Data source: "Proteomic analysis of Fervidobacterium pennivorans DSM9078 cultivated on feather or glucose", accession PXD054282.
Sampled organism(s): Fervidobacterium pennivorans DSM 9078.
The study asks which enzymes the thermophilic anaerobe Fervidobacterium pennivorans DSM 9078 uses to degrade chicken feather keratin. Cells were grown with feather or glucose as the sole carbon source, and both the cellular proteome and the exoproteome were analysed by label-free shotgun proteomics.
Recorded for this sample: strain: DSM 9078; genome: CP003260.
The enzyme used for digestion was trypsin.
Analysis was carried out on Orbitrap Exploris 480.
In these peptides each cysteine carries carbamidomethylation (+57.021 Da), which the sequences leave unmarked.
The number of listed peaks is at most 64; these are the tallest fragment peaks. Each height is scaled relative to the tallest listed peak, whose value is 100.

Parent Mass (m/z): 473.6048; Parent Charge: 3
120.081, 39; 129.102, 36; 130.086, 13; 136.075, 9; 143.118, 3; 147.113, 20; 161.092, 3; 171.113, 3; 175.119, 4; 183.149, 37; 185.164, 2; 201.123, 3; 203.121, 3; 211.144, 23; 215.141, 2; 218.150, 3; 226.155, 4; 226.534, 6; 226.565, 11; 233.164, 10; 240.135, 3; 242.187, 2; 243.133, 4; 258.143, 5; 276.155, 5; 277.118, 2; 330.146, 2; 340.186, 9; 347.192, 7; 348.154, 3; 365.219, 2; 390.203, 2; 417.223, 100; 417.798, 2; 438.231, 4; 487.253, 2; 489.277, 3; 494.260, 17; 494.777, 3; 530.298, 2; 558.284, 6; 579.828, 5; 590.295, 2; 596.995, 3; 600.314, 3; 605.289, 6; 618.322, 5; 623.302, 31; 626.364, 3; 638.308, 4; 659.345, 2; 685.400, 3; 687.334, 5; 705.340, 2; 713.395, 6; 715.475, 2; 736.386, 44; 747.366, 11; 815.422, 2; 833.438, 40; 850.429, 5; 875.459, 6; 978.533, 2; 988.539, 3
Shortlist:
- FLGLLKEEGSAVR [near certain]
Molecular formula: C64H107N17O19
Precursor error: -0.2 ppm
Share of listed intensity explained: 16%
Backbone bonds with an ion: 7 of 12
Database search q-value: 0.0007
From protein: CRISPR-associated protein, Csx2 family (Ferpe_1541, H9UDL5)
Location: 232-244
Taxon: Fervidobacterium pennivorans
Observed mass: 1417.793 Da
Order taken from the database: F1-L2, G3-L4, G9-V12
Peak annotations: 120.081 immonium F, 175.119 y1, 233.164 a2, 438.231 y8^2, 489.277 y5, 494.777 y9^2, 579.828 y11^2, 600.314 y6-18, 618.322 y6, 747.366 y7, 875.459 y8, 988.539 y9
Apparently also in the isolation window: LPLEFAEK (2+), giving 147.113 y1, 211.144 b2, 276.155 y2, 347.192 y3, 494.260 y4, 623.302 y5, 736.386 y6, 833.438 y7